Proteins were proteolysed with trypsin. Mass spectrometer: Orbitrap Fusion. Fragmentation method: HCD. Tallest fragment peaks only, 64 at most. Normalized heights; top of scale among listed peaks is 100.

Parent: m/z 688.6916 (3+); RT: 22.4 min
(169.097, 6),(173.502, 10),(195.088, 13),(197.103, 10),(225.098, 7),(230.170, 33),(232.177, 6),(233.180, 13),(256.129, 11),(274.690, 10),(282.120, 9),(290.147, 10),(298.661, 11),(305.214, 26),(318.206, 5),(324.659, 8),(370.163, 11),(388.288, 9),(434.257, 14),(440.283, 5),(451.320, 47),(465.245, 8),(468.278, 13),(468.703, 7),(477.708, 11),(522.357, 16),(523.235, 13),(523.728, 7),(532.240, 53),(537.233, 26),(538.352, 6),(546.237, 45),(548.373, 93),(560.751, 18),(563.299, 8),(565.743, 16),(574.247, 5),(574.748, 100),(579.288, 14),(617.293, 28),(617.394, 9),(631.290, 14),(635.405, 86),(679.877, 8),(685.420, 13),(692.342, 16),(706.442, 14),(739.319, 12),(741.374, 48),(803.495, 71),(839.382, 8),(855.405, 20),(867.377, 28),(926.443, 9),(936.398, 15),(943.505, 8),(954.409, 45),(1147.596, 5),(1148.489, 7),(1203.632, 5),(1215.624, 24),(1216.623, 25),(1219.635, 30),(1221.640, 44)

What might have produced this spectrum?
{"(+304.21)-C(+57.02)NC(+57.02)QSHGIPASPK(+304.21)": 0.99}

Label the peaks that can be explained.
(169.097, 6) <int. PA>,(173.502, 10) <?>,(195.088, 13) <int. HG>,(197.103, 10) <int. SH-CO>,(225.098, 7) <int. SH>,(230.170, 33) <?>,(232.177, 6) <?>,(233.180, 13) <?>,(256.129, 11) <int. PAS>,(274.690, 10) <y2++>,(282.120, 9) <int. SHG>,(290.147, 10) <?>,(298.661, 11) <?>,(305.214, 26) <whole tag>,(318.206, 5) <y3++>,(324.659, 8) <?>,(370.163, 11) <?>,(388.288, 9) <?>,(434.257, 14) <?>,(440.283, 5) <?>,(451.320, 47) <y1>,(465.245, 8) <b1>,(468.278, 13) <?>,(468.703, 7) <?>,(477.708, 11) <?>,(522.357, 16) <?>,(523.235, 13) <?>,(523.728, 7) <?>,(532.240, 53) <?>,(537.233, 26) <b6-H2O++>,(538.352, 6) <?>,(546.237, 45) <b6++>,(548.373, 93) <y2>,(560.751, 18) <?>,(563.299, 8) <?>,(565.743, 16) <b7-H2O++>,(574.247, 5) <?>,(574.748, 100) <b7++>,(579.288, 14) <b2>,(617.293, 28) <?>,(617.394, 9) <y3-H2O>,(631.290, 14) <b8++>,(635.405, 86) <y3>,(679.877, 8) <?>,(685.420, 13) <?>,(692.342, 16) <?>,(706.442, 14) <y4>,(739.319, 12) <b3>,(741.374, 48) <?>,(803.495, 71) <y5>,(839.382, 8) <a4>,(855.405, 20) <?>,(867.377, 28) <b4>,(926.443, 9) <?>,(936.398, 15) <b5-H2O>,(943.505, 8) <?>,(954.409, 45) <b5>,(1147.596, 5) <?>,(1148.489, 7) <b7>,(1203.632, 5) <?>,(1215.624, 24) <?>,(1216.623, 25) <?>,(1219.635, 30) <?>,(1221.640, 44) <?>